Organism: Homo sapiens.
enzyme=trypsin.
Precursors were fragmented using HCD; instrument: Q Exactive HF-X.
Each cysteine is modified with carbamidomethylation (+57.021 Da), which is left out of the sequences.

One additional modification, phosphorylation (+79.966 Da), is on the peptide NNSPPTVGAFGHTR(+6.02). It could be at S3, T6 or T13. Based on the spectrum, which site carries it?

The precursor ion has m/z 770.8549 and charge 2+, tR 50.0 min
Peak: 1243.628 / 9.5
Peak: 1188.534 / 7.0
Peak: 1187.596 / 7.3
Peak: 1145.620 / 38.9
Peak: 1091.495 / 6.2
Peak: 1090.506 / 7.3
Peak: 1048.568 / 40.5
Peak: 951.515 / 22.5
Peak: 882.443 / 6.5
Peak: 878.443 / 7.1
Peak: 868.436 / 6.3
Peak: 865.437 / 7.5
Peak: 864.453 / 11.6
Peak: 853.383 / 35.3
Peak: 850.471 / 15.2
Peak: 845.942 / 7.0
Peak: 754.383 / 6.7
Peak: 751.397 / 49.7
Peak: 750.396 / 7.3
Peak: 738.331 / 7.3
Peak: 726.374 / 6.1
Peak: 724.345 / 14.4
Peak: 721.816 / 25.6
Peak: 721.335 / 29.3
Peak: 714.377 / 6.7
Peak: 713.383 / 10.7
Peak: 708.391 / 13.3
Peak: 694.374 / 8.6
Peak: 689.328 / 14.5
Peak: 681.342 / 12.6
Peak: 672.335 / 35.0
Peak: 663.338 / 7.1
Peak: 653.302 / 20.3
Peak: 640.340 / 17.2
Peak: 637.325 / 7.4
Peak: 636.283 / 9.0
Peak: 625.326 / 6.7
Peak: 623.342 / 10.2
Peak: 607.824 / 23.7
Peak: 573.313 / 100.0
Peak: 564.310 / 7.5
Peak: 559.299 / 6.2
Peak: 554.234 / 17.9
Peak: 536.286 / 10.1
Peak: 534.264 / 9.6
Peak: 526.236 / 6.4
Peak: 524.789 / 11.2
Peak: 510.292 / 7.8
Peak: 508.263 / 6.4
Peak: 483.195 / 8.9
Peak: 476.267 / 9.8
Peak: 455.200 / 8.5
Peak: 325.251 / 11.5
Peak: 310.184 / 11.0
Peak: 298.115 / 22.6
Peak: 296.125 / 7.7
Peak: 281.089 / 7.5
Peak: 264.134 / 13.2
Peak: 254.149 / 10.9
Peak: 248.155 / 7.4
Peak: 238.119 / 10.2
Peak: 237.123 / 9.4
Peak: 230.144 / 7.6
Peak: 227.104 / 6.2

S3 is the site: NNS(+79.97)PPTVGAFGHTR(+6.02). Looking at y11^2 at 573.313, y10 at 1048.568 and y11 at 1145.620, the match is with S3, not with T6. Evidence: y11^2 at 573.313, y7 at 751.397 and y10 at 1048.568. Fits S3. Does not fit T13.

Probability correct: 0.99
Identified fragments:
b3-H3PO4: 298.115
y4: 476.267
y10^2: 524.789
y11-H2O^2: 564.310
y11^2: 573.313
y12-H3PO4^2: 607.824
y5: 623.342
y6: 694.374
y7: 751.397
y8: 850.471
y9: 951.515
y10: 1048.568
y11: 1145.620